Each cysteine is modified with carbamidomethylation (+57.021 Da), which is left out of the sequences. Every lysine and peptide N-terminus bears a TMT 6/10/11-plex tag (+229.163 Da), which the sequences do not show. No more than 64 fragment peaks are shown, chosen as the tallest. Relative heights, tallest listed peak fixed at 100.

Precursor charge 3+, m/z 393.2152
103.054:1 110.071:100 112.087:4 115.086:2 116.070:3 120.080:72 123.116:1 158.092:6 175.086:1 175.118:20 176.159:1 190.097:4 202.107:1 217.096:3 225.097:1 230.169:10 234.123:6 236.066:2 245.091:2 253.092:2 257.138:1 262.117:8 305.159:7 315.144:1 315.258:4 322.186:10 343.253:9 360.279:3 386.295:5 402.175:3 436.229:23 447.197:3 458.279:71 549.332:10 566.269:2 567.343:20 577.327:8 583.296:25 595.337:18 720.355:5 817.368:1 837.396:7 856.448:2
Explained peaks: 175.12 y1+; 322.19 y2+; 436.23 y3+; 583.30 y4+; 720.36 y5+; 343.25 b1+; 458.28 b2+; 595.34 b3+; 856.45 b5+; 158.09 y1-NH3+; 305.16 y2-NH3+; 566.27 y4-NH3+; 817.37 y6-H2O+; 577.33 b3-H2O+; 315.26 a1+; 567.34 a3+; 225.10 int(DH-CO); 234.12 int(FN-CO); 253.09 int(DH); 262.12 int(FN); 110.07 immonium H; 112.09 immonium R-NH3; 120.08 immonium F; 230.17 whole tag
Putative peptide: LDHFNFR
Confidence: almost certain
Other candidates: none
Monoisotopic mass: 1176.6243 Da
Precursor error: -0.4 ppm
Matched intensity: 89%
From protein: Lysosomal Pro-X carboxypeptidase (NEMVEDRAFT_v1g120931, A7SJW1)
Taxon: Nematostella vectensis
Neutral mass: 1176.624 Da

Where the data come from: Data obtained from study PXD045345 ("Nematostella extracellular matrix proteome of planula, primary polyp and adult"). Organism: Nematostella vectensis. Recorded for this sample: material: decellularized mesoglea (extracellular matrix). Peptides were generated by digestion with trypsin. Instrument used: Q Exactive.